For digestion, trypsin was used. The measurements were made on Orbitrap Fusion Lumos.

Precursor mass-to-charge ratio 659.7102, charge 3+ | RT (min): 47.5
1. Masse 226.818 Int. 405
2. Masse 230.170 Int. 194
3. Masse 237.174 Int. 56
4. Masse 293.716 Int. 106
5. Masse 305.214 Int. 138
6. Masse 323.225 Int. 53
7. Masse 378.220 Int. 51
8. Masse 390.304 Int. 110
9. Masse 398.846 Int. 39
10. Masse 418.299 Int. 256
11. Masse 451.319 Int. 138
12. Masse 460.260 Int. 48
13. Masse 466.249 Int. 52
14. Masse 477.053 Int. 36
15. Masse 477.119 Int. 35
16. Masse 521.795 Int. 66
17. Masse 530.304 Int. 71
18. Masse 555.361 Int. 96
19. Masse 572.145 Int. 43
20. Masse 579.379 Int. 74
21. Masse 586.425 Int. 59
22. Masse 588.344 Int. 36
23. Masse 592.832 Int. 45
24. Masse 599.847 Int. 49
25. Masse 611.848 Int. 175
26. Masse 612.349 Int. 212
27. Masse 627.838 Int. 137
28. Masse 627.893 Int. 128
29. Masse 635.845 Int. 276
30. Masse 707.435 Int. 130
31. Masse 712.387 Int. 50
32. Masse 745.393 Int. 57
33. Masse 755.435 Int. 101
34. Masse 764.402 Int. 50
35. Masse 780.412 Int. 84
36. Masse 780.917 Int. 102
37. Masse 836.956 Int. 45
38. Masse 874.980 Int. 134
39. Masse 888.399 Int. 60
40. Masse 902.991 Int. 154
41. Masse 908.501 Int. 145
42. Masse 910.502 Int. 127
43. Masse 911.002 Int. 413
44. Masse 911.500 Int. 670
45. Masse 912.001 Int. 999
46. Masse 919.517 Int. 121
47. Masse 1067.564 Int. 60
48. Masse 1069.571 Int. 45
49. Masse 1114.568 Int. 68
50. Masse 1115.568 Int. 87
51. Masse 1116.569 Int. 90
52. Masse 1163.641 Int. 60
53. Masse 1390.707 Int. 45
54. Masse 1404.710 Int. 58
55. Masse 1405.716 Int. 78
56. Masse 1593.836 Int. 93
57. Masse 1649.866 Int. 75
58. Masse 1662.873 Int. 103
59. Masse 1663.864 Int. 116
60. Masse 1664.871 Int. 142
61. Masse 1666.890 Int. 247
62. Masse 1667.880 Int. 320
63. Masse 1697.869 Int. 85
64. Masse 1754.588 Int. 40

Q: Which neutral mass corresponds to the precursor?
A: Applying (m/z − 1.00728) × 3 yields 1976.109 Da.

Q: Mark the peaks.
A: 451.319 (y1 +K(tmtpro)); 579.379 (y3 +GA); 707.435 (y4 +Q); 919.517 (y6 +PD); 460.260 (y6²⁺); 611.848 (y8²⁺ +FR); 780.412 (y11²⁺ +HAE); 418.299 (b1 +(tmtpro)-L); 555.361 (b2 +H); 755.435 (b4 +AE); 378.220 (b4²⁺); 635.845 (b8²⁺); 1405.716 (y10-NH3); 390.304 (a1); 305.214 (whole tag); 612.349 (y8²⁺ M+1); 780.917 (y11²⁺ M+1)

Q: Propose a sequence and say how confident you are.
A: (tmtpro)-LHAEFRPDQGAK(tmtpro)
Estimated probability: 99%
Next best: nothing close